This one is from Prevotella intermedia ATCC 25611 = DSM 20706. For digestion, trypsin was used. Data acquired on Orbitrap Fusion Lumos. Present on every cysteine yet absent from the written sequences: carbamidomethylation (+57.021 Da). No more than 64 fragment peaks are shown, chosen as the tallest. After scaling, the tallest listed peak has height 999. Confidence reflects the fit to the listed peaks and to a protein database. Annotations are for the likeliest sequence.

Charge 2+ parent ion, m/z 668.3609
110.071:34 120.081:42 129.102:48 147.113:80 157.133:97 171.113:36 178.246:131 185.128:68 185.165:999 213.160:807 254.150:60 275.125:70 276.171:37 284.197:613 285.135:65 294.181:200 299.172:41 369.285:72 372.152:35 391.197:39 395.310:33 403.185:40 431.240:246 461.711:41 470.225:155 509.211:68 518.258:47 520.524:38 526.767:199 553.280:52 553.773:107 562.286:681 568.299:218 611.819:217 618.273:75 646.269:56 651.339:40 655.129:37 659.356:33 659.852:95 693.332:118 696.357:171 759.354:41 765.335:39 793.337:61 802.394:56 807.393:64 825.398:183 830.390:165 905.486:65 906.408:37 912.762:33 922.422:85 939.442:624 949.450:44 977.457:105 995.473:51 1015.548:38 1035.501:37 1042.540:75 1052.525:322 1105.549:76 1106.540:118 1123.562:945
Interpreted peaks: y1 +K 147.113, y2 +F 294.181, y3 +H 431.240, y4 +H 568.299, y5 +Q 696.357, y6 +E 825.398, y7 +N 939.442, y7(2+) 470.225, y8 +L 1052.525, y8(2+) 526.767, y9 +A 1123.562, y9(2+) 562.286, y10(2+) +V 611.819, b2 +LV 213.160, b3 +A 284.197, b8 905.486, b9 +H 1042.540, y1-H2O 129.102, y2-H2O 276.171, y6-H2O 807.393, y7-NH3 922.422, y7-NH3(2+) 461.711, y8-NH3 1035.501, y8-NH3(2+) 518.258, y9-H2O 1105.549, y9-NH3 1106.540, y9-H2O(2+) 553.280, y9-NH3(2+) 553.773, a2 185.165, precursor-H2O(2+) 659.356, precursor-NH3(2+) 659.852, int AL-CO 157.133, int VA 171.113, int AL 185.128, int HH 275.125, int HF 285.135, int ALN 299.172, int NEQ 372.152, int QHH 403.185, int NEQH 509.211, H immonium 110.071, F immonium 120.081
Putative peptide: LVALNEQHHFK
Estimated probability: 0.99
Also possible: -
Mods: none
Molecular formula: C61H94N18O16
Precursor error: -1.7 ppm
Share of listed intensity explained: 86%
Bonds covered: 10 of 10
Measured neutral mass: 1334.707 Da
Residues the ladder does not order: none